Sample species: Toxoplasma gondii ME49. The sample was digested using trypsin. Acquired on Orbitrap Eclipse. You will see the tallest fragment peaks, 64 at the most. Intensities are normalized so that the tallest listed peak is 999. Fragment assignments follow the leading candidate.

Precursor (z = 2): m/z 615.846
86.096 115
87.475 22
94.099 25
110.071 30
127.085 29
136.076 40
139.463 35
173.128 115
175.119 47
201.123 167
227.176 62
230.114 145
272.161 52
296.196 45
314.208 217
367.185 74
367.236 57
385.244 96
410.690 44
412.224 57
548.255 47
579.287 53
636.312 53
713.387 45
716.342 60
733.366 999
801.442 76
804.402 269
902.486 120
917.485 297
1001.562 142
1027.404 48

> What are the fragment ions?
{"733.366": "y7", "917.485": "y9", "804.402": "y8", "314.208": "b3", "201.123": "b2", "86.096": "imm L/I", "173.128": "a2", "367.185": "y7²⁺", "227.176": "int. LI", "716.342": "y7-NH3", "579.287": "y5", "636.312": "y6", "175.119": "y1", "296.196": "b3-H2O", "136.076": "imm Y"}

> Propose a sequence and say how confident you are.
#1 SLILAPGPSGYR, firm

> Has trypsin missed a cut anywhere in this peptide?
Missed cleavages: none.

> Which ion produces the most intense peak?
The identity of the m/z 733.366 peak is y7: the last 7 residues (PGPSGYR), charge 1+.

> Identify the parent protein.
Chorein N-terminal domain-containing protein (TGME49_291180, S8F0C5), residues 3698 to 3709.